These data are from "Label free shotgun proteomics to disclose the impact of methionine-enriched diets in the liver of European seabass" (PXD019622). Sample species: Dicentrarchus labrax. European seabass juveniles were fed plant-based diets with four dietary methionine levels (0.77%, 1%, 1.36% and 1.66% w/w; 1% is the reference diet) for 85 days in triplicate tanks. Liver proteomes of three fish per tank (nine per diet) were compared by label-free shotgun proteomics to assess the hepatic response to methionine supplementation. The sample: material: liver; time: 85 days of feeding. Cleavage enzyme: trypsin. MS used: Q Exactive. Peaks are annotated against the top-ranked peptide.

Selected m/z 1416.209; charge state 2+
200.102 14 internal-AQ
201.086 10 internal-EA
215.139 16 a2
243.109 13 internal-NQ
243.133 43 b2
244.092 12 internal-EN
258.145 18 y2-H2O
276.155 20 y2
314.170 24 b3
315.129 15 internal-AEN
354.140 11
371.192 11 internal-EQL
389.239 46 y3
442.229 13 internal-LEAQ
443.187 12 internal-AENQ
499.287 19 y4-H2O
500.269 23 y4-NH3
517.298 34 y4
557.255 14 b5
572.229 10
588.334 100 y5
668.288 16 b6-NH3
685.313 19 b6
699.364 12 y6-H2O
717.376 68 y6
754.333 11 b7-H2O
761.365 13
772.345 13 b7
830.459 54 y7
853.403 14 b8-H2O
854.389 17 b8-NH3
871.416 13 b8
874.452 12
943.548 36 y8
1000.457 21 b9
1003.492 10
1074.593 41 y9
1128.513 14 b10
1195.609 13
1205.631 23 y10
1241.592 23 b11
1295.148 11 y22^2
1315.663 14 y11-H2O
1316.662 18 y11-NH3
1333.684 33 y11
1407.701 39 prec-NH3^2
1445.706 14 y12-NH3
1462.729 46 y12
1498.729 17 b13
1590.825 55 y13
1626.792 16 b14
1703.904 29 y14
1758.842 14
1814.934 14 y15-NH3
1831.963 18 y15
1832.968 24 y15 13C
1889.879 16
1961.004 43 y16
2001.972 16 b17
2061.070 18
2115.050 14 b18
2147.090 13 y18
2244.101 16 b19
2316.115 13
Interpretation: LEAENQSVEQLKEQMMLLEAQLEK (0.99)
Theoretical neutral mass: 2830.4092 Da | Explained intensity: 91% | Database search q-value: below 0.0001 | Observed mass: 2830.403 Da